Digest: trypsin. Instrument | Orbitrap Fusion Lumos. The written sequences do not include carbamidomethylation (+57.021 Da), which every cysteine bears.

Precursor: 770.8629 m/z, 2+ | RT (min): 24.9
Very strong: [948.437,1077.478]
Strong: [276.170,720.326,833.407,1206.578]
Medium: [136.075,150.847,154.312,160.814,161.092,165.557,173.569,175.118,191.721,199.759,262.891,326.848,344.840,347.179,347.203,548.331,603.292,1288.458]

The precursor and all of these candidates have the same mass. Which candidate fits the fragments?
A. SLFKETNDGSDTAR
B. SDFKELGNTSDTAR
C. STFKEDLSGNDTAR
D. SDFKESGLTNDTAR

Option C, STFKEDLSGNDTAR.

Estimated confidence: 99%
Assigned peaks:
- a2, 161.092
- y1, 175.118
- int(FK), 276.170
- y3, 347.203
- y11 2+, 603.292
- y7, 720.326
- y8, 833.407
- y9, 948.437
- y10, 1077.478